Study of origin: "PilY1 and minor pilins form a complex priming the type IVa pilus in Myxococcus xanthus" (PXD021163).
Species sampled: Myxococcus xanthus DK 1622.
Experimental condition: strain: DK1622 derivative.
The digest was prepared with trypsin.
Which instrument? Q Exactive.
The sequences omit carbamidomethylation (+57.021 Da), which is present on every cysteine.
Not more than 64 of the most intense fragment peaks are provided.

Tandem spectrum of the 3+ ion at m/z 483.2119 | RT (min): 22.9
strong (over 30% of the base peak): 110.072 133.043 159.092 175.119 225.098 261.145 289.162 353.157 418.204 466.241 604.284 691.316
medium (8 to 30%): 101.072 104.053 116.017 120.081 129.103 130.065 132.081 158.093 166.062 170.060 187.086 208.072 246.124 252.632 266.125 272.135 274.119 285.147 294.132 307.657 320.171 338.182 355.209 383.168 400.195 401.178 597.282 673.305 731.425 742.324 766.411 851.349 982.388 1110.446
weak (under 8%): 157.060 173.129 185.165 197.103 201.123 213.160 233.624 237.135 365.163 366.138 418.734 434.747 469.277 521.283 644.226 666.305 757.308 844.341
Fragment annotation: 175.119 y1; 289.162 y2; 418.204 y3; 604.284 y4; 691.316 y5; 851.349 y6; 982.388 y7; 1110.446 y8; 201.123 b2; 338.182 b3; 466.241 b4; 233.624 b4^2; 597.282 b5; 757.308 b6; 844.341 b7; 158.093 y1-NH3; 272.135 y2-NH3; 400.195 y3-H2O; 401.178 y3-NH3; 294.132 y4-NH3^2; 673.305 y5-H2O; 320.171 b3-H2O; 173.129 a2; 197.103 internal SH-CO; 225.098 internal SH; 246.124 internal SW-CO; 266.125 internal HQ; 274.119 internal SW; 353.157 internal SHQ; 101.072 Q immonium; 104.053 M immonium; 110.072 H immonium; 133.043 C(cam) immonium; 159.092 W immonium
Peptide: ISHQMCSWENR
ID confidence: 99%
Modified residues: only the fixed ones
Formula: C59H90N20O19S2
Precursor error: +0.4 ppm
Order not fixed by the main ion series: I1-S2